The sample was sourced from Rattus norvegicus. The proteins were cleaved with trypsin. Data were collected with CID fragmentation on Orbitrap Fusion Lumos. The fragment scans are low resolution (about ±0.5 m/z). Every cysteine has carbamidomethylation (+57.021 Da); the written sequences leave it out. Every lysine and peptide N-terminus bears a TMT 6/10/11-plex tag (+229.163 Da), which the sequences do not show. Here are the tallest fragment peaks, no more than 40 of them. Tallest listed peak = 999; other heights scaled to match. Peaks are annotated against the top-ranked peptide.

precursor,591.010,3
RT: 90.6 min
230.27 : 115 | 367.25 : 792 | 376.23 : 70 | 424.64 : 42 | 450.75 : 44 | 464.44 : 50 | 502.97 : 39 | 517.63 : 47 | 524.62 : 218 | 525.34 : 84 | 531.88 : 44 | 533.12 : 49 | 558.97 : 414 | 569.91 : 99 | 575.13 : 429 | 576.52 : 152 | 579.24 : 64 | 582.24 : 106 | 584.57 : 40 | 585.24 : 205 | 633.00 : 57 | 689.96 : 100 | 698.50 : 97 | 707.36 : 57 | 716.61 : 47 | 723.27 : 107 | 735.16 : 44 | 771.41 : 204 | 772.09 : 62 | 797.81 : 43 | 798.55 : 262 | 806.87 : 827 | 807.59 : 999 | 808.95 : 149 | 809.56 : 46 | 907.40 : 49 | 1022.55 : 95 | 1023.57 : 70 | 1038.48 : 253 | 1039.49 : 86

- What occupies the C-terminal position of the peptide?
  Lysine, symbol K.

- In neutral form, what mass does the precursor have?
  1770.008 Da [(m/z − 1.00728) × 3].

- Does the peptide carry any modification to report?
  No.

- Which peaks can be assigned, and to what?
  m/z 376.23: y1
m/z 367.25: y2 2+
m/z 524.62: y5 2+
m/z 633.00: y7 2+
m/z 723.27: b4
m/z 1038.48: b7
m/z 698.50: b8 2+
m/z 716.61: y2-NH3
m/z 585.24: precursor-H2O 3+
m/z 1039.49: b7 isotope

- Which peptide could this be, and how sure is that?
  YNSETVDKK (prob. 0.99)

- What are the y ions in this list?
  y1, y2, y5 and y7.